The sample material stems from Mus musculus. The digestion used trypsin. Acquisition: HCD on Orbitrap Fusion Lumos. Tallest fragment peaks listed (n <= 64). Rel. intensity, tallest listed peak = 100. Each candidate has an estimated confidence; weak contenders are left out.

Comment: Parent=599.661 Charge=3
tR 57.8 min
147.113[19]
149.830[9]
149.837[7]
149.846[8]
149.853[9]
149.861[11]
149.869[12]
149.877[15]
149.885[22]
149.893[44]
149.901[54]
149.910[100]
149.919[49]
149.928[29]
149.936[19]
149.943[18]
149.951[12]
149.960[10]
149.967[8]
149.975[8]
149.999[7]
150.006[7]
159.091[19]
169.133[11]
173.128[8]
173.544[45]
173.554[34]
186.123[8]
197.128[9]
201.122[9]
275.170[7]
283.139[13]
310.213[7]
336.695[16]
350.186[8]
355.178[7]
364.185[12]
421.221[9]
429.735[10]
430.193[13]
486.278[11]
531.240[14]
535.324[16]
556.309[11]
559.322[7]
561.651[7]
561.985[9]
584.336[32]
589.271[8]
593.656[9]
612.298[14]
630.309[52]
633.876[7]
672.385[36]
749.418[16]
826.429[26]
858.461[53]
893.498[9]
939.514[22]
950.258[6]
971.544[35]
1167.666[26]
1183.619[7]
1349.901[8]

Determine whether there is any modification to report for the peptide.
Yes, deamidation on N1.

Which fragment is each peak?
147.113  y(1)
275.170  y(2)
535.324  y(4)
672.385  y(5)
336.695  y(5)++
858.461  y(6)
429.735  y(6)++
971.544  y(7)
486.278  y(7)++
1167.666  y(9)
584.336  y(9)++
633.876  y(10)++
430.193  b(4)
531.240  b(5)
630.309  b(6)
364.185  b(7)++
826.429  b(8)
939.514  b(9)
421.221  y(6)-NH3++
283.139  b(3)-H2O
612.298  b(6)-H2O
355.178  b(7)-H2O++
593.656  prec-H2O+++
169.133  internal VP-CO
173.128  internal TV-CO
186.123  internal GK
197.128  internal VP
201.122  internal TV
310.213  internal PVL
159.091  imm. W

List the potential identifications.
N(deam)GKETVPVLWHFLQK (confidence 95%)

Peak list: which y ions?
y1, y2, y4, y5, y6, y7, y9 and y10.

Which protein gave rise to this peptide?
E3 ubiquitin-protein ligase RNF213 (Rnf213, E9Q555), residues 4703 to 4717; number of other genes with the same peptide: 1.

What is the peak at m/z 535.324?
m/z: 535.324 | Ion: y(4) | Description: the last 4 residues (FLQK), charge 1+

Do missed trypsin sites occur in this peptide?
1, namely after K3.